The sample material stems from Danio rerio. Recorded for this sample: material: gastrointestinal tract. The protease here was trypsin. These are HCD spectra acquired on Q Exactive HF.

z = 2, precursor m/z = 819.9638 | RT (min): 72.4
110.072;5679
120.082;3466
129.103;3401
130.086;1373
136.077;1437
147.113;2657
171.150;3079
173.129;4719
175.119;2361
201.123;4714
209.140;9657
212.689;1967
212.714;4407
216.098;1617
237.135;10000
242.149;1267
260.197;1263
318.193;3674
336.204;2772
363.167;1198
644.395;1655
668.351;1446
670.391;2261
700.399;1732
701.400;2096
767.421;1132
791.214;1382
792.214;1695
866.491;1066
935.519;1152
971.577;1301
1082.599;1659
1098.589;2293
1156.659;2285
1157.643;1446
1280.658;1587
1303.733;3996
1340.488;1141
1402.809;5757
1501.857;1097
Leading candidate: HVVFGQVVEGLDVIK [confident, 99%]
Mods: none
Formula: C76H123N19O21
Matched intensity: 61%
Backbone bonds with an ion: 11 of 14
Source protein: Peptidyl-prolyl cis-trans isomerase (ppiaa, A0A8M1PHT1)
Protein's organism: Danio rerio
Order not fixed by the main ion series: G5-Q6, G10-D12
Fragment annotation: 237.135 -> b(2), 209.140 -> a(2), 1402.809 -> y(13), 110.072 -> imm H, 1303.733 -> y(12), 318.193 -> b(3)-H2O, 120.082 -> imm F, 129.103 -> y(1)-H2O, 336.204 -> b(3), 147.113 -> y(1), 1156.659 -> y(11), 1082.599 -> y(10)-NH3, 644.395 -> y(6), 1280.658 -> b(12), 668.351 -> b(6), 130.086 -> y(1)-NH3, 971.577 -> y(9), 260.197 -> y(2), 767.421 -> b(7), 1501.857 -> y(14), 866.491 -> b(8)